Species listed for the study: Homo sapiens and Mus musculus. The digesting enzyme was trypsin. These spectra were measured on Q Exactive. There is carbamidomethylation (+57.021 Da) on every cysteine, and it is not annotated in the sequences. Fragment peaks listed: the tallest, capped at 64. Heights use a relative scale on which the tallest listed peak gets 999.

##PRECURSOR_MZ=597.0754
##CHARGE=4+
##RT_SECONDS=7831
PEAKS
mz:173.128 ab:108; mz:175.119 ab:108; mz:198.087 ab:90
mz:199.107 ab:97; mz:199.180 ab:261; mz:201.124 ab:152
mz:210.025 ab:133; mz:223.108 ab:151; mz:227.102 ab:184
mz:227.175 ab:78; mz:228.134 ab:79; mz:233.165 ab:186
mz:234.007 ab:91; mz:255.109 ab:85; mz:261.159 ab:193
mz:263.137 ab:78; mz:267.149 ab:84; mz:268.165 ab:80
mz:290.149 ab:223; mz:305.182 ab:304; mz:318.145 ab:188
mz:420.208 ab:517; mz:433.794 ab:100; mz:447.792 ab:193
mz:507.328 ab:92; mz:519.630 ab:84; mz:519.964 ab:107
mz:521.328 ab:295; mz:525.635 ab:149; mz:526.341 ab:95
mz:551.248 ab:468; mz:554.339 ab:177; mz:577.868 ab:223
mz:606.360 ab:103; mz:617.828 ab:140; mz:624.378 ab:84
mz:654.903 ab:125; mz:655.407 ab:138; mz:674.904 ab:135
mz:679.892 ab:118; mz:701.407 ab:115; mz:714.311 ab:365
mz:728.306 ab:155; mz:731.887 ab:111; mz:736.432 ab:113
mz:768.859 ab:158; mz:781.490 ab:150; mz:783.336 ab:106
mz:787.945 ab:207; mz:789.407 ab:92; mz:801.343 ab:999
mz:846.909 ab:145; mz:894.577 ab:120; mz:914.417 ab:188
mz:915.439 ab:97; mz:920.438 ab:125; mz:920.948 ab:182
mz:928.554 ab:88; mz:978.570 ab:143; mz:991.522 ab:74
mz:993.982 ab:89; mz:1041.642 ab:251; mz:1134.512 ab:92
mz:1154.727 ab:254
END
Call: LSPEPWTPETGLVTDAFKLKR
Probability: 0.90
Modified residues: none | Mass error: -0.6 ppm | Explained intensity: 10% | Bonds covered: 6 of 20
Interpreted peaks: 175.12: y1, 978.57: y8, 624.38: y11++, 674.90: y12++, 787.95: y14++, 525.64: y14+++, 201.12: b2, 173.13: a2